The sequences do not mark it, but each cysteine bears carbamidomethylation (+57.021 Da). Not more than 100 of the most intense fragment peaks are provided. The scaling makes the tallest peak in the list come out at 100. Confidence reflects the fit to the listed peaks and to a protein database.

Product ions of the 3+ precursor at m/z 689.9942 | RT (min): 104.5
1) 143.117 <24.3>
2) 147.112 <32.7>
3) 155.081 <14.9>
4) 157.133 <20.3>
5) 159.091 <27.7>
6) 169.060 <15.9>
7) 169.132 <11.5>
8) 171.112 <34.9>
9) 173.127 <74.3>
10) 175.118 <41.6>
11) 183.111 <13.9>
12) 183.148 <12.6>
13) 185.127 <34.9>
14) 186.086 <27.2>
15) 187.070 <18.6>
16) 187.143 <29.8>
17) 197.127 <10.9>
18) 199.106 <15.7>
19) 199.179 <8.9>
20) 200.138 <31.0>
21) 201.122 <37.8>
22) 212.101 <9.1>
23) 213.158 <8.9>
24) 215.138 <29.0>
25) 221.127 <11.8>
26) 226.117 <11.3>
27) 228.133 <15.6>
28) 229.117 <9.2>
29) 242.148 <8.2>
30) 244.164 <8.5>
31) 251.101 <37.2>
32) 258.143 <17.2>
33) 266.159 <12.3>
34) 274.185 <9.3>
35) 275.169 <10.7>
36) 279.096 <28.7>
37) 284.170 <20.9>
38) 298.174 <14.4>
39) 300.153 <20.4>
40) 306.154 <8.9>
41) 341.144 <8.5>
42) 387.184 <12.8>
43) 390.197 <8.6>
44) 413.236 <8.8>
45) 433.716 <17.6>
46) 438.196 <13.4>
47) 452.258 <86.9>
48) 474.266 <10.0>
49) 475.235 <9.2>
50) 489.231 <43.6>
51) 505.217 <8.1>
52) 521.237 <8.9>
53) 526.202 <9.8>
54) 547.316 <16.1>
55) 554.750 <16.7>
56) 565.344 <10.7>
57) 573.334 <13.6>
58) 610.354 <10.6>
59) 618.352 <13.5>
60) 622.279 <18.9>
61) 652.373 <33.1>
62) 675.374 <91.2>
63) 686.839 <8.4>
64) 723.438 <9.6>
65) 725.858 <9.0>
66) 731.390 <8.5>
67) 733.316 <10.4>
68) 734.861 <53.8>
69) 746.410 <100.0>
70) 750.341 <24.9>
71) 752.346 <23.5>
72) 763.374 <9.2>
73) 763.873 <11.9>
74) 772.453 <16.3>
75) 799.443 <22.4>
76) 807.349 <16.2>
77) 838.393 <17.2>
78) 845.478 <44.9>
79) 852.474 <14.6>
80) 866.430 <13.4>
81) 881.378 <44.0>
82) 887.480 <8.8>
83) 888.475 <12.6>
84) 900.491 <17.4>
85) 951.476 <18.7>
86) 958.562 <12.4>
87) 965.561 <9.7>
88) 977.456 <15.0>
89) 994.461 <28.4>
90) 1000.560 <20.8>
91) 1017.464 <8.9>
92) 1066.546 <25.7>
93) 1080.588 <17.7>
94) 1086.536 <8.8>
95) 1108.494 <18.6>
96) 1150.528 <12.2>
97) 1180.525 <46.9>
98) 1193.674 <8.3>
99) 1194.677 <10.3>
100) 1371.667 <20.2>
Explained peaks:
147.112 y1
159.091 imm W
169.060 b2-NH3
186.086 b2
266.159 y2-H2O
284.170 y2
452.258 y4
526.202 b5-NH3
565.344 y5
652.373 y6
725.858 y14-H2O++
734.861 y14++
763.374 y15++
763.873 y15++ isotope
799.443 y7
900.491 y8
1371.667 y13
Best candidate: GQGNWGPPGGEMTFSIPAHK, probability 99%
PTMs: none; Formula: C92H134N26O27S; Mass error: -1.2 ppm; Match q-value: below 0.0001; Source protein: KH-type splicing regulatory protein (KHSRP, A0A671TKQ4); Organism: Sparus aurata; Observed mass: 2066.961 Da; Order taken from the database: G1-Q2, G3-W5, P8-M12, P17-A18
Another precursor seems to contribute: VAMANHQPQMLVAGATSIAR/3 at m/z 689.36, with b2 171.112, y1 175.118, y5 547.316, y6 618.352, y7 675.374, y8 746.410, b7 752.346, y9 845.478, y10 958.562, b9 977.456, b10 1108.494

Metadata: Derived from Sparus aurata. Sample details: material: skin mucus; treatment: hypoxia. The digesting enzyme was trypsin. MS instrument: Q Exactive.